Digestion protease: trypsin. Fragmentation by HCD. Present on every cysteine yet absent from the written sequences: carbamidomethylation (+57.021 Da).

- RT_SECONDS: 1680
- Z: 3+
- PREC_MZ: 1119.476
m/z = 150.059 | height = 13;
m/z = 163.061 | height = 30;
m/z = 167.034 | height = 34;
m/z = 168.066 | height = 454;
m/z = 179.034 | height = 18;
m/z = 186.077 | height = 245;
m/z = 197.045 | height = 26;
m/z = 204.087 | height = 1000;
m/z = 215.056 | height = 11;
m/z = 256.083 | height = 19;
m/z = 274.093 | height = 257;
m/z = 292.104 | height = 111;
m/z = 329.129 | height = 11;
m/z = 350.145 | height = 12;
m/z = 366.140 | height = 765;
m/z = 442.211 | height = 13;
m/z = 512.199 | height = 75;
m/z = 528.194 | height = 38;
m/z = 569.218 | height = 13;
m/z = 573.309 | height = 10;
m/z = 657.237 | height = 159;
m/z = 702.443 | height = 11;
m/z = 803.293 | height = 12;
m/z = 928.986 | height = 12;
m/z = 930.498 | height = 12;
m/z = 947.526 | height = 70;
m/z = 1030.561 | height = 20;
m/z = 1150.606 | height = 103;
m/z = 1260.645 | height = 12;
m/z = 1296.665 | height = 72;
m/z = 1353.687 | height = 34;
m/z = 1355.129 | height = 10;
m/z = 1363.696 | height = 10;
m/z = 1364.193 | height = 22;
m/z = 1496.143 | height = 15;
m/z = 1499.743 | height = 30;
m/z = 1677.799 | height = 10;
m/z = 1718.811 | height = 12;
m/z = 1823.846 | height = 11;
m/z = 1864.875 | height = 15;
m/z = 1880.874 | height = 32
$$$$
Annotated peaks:
702.44 y6
573.31 b5
329.13 b3-H2O
442.21 b4-H2O
168.07 HexNAc-2H2O oxonium
186.08 HexNAc-H2O oxonium
204.09 HexNAc oxonium
274.09 NeuAc-H2O oxonium
292.10 NeuAc oxonium
366.14 HexHexNAc oxonium
512.20 HexHexNAcFuc oxonium
528.19 Hex2HexNAc oxonium
657.24 HexHexNAcNeuAc oxonium
947.53 Y0
1150.61 Y1
1296.67 Y1+Fuc
1353.69 Y2
1499.74 Y2+Fuc
1677.80 Y4
Call: NMTLLVEK plus an N-glycan near 2409 Da; its composition is open 90%
Neutral mass: 3355.406 Da